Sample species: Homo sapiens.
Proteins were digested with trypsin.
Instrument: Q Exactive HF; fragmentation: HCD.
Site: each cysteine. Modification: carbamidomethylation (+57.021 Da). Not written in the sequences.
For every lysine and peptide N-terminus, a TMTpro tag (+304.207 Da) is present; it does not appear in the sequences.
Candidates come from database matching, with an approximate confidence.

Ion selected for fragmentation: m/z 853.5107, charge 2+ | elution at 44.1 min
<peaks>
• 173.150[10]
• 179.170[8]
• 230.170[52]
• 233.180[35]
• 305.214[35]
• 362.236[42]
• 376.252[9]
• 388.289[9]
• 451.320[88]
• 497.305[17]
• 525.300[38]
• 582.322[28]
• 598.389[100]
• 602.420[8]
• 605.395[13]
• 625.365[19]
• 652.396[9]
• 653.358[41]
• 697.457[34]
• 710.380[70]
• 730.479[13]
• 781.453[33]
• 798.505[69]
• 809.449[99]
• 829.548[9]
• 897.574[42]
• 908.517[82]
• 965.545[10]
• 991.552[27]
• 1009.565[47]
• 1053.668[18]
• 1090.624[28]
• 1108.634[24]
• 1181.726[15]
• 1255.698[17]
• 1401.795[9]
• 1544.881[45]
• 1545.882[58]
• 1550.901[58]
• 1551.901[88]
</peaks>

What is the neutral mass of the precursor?
By the relation M = (m/z − 1.00728) × 2, M is 1705.007 Da.

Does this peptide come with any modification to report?
No reportable modification.

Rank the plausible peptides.
GYGAGVVTVFK
Probability: 0.99

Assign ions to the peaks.
451.320 y1; 598.389 y2; 697.457 y3; 798.505 y4; 897.574 y5; 1053.668 y7; 1181.726 y9; 362.236 b1; 525.300 b2; 582.322 b3; 653.358 b4; 710.380 b5; 809.449 b6; 908.517 b7; 1009.565 b8; 1108.634 b9; 1255.698 b10; 991.552 b8-18; 1090.624 b9-18; 497.305 a2; 625.365 a4; 781.453 a6; 305.214 whole tag

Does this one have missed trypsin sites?
Missed cleavages: none.